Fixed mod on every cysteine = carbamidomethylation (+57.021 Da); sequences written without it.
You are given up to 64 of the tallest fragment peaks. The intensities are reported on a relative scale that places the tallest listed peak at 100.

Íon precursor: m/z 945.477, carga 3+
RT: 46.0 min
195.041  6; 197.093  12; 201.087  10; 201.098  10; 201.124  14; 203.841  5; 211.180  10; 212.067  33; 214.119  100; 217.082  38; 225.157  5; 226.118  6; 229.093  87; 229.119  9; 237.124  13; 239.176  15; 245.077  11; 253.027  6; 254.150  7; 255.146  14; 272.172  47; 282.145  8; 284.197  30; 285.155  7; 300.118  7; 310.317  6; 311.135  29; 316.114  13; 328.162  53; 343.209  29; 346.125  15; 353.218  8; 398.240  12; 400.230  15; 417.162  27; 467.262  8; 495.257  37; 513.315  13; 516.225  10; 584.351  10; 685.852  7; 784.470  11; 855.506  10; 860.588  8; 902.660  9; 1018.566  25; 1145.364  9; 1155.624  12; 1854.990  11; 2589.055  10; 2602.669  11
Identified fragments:
272.172,y2
343.209,y3
400.230,y4
513.315,y5
584.351,y6
784.470,y8
855.506,y9
1018.566,y10
1155.624,y11
284.197,b3
398.240,b4
255.146,y2-NH3
495.257,b5-NH3
226.118,internal GAP
285.155,internal AVN
316.114,internal DEA
328.162,internal VNN
346.125,internal TDE
417.162,internal TDEA
Best candidate: LAVNNVTDEAYWTTTHYASLALGAPR
Estimated probability: 0.90
Formula: C127H192N34O40 | Monoisotopic mass: 2833.4035 Da | Explained intensity: 42% | Backbone bonds with an ion: 11 of 25 | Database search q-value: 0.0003 | Precursor neutral mass: 2833.409 Da | Order not shown by the fragments: L1-V3, N5-T15, S19-L20, P25-R26

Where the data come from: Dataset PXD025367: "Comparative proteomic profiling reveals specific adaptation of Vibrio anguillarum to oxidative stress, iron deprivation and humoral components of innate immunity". The sample was obtained from Vibrio anguillarum. Proteolytic enzyme: trypsin. Fragment spectra were generated by HCD and measured on Q Exactive.